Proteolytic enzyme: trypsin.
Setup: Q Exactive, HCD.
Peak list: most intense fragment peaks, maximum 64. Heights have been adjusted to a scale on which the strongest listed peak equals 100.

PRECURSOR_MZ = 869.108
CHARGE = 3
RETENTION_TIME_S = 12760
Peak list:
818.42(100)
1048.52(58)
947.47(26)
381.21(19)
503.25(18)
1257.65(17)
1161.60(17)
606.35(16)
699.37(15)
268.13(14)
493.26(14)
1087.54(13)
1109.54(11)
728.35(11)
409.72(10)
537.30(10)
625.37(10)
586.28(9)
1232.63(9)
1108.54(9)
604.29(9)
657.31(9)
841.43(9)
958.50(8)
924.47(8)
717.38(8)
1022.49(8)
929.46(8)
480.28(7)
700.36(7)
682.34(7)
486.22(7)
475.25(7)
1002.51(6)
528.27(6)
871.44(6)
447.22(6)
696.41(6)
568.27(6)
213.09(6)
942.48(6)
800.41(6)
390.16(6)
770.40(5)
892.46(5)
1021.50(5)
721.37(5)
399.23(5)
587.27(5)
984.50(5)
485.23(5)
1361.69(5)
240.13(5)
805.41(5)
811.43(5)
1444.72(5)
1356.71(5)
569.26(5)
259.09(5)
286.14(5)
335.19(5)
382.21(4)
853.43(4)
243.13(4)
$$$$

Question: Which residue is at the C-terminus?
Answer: Lysine (K).

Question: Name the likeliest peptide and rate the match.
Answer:
- SSTNLTIN(deam)GLLEEALTEPDIGTTSK 0.95

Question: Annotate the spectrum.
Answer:
ion	m/z
internal PD	213.09
internal LE	243.13
internal EE	259.09
internal IN(deam)G	286.14
y3	335.19
b4	390.16
internal IN(deam)GL	399.23
y8^2+	409.72
y5-H2O	475.25
b5-H2O	485.23
b5-NH3	486.22
y5	493.26
b5	503.25
b6-H2O	586.28
b6-NH3	587.27
b6	604.29
y6	606.35
b7-H2O	699.37
b7	717.38
y7	721.37
y8-H2O	800.41
y8	818.42
y9-H2O	929.46
y9	947.47
b10-H2O	984.50
b10	1002.51
y10	1048.52
y11	1161.60
y12	1232.63
y13	1361.69
b14	1444.72